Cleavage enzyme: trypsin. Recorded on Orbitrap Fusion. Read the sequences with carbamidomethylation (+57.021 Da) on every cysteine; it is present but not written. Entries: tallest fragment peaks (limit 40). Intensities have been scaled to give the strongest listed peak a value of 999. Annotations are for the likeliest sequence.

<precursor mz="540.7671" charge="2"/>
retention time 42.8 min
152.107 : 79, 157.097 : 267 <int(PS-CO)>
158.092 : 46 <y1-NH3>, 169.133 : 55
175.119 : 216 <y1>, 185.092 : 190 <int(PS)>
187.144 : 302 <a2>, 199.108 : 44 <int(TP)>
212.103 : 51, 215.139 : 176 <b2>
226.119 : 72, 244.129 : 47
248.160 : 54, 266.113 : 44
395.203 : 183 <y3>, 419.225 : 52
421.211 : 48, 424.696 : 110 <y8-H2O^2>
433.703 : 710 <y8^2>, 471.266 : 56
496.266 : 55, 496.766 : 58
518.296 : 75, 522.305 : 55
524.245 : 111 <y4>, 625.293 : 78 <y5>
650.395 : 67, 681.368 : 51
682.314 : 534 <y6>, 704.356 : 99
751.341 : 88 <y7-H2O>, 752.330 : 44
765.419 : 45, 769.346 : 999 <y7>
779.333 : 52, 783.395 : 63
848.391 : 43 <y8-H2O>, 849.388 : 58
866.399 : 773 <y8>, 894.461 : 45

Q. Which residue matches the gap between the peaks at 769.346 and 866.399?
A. The match is proline (P): gap 97.053, residue mass 97.053.

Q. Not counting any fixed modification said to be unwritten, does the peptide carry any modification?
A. None to report.

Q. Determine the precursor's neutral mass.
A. 1079.520 Da, obtained as 2 × (m/z − 1.00728).

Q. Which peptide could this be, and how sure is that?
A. {"LTPSGTEGYR": "99%"}

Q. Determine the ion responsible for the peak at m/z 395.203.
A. m/z 395.203: y3, the last 3 residues (GYR), charge 1+.

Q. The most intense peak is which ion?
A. The ion y7 gives the peak at m/z 769.346; it corresponds to the last 7 residues (SGTEGYR), charge 1+.

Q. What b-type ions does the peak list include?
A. b2.

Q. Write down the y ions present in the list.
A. y1, y3, y4, y5, y6, y7 and y8.